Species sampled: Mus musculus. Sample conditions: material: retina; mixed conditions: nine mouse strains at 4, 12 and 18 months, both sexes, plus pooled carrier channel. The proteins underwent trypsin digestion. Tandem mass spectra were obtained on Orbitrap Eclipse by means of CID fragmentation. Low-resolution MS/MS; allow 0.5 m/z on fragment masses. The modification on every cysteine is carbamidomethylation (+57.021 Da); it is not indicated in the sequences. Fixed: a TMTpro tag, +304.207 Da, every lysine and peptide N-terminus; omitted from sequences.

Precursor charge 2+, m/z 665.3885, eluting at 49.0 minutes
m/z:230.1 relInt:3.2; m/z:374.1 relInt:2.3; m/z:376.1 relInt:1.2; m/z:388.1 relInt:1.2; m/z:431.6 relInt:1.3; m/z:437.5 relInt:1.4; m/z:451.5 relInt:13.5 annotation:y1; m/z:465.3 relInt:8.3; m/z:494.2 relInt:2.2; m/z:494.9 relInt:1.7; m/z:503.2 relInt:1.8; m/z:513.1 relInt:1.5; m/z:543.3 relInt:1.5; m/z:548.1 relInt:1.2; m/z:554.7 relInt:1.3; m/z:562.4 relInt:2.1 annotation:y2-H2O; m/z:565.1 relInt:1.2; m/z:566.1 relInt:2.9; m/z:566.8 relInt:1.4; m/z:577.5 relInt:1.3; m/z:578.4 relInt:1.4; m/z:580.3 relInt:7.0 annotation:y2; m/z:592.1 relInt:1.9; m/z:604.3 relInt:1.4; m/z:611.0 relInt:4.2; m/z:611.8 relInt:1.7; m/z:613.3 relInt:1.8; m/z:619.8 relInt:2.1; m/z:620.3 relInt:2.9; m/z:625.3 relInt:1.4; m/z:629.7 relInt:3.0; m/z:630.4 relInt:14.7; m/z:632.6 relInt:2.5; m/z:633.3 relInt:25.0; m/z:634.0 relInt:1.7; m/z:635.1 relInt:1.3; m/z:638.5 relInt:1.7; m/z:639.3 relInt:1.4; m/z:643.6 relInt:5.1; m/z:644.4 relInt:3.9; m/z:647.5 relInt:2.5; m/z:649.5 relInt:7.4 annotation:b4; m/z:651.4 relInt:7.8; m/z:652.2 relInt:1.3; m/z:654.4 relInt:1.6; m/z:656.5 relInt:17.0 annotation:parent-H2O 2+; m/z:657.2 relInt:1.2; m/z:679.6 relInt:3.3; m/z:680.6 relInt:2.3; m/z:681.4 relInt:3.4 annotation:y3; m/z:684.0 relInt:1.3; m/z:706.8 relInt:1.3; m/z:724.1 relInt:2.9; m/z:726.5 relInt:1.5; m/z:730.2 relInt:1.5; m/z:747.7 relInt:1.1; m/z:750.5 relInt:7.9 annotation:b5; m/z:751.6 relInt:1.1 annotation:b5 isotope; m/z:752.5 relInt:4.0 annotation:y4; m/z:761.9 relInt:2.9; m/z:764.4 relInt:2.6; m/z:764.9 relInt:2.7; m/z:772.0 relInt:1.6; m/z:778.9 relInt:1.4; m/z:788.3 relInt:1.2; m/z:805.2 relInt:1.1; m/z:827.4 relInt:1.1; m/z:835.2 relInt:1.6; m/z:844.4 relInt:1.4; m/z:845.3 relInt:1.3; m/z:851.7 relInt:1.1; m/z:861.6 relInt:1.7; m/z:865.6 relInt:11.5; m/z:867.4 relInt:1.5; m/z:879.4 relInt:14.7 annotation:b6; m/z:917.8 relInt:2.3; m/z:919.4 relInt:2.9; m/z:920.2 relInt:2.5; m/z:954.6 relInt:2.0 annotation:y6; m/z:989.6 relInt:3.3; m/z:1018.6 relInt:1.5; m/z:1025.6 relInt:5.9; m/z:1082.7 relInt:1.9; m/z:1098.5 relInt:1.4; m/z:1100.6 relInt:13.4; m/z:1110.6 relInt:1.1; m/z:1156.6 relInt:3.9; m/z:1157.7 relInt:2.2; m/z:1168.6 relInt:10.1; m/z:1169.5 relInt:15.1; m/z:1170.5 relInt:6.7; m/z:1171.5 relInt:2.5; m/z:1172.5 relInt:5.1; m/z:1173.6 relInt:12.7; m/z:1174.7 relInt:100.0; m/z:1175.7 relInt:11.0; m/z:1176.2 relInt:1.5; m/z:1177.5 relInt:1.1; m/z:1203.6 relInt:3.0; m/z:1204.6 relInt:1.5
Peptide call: AMAATEK
Match probability: 45%
Neutral mass: 1328.762 Da